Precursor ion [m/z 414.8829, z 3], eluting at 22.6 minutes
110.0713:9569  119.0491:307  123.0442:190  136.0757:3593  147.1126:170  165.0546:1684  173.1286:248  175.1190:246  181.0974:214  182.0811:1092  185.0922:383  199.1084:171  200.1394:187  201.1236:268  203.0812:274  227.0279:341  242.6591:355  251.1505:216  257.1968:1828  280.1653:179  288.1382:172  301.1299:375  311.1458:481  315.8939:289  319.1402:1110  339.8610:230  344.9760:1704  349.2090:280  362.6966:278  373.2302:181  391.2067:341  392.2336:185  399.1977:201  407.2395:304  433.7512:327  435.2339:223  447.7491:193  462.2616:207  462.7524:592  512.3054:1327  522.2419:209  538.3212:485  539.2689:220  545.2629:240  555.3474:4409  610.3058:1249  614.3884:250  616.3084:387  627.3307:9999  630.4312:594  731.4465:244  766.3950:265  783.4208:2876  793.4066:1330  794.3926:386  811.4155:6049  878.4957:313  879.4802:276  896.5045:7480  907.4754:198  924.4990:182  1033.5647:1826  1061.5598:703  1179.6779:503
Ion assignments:
b5 627.3307
imm(H) 110.0713
a8 896.5045
b7 811.4155
imm(Y) 136.0757
a7 783.4208
a9 1033.5647
b7-H2O 793.4066
b4 512.3054
b5-NH3 610.3058
y2 319.1402
y1 182.0811
b9 1061.5598
b8^2 462.7524
y5 616.3084
b7-NH3 794.3926
int PS 185.0922
y2-H2O 301.1299
y9^3 391.2067
b6^2 362.6966
int SI 201.1236
int SI-CO 173.1286
int PSIH 435.2339
int IH 251.1505
b8-NH3 907.4754
b8 924.4990
Sequence: AQRRDPSIHY [0.99]
Formula: C53H83N19O16
Theoretical neutral mass: 1241.6265 Da
Bonds covered: 7 of 9
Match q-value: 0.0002
Neutral mass: 1241.627 Da
Order not shown by the fragments: Q2-R4

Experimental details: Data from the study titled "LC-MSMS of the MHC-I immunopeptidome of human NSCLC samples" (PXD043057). The sample material stems from Homo sapiens. Recorded for this sample: material: lung tumor tissue; clinical group: non-small cell lung carcinoma; extract: MHC class I immunoprecipitation (W6/32), eluted peptides. Protease treatment was omitted before the peptides were measured. Spectra from orbitrap.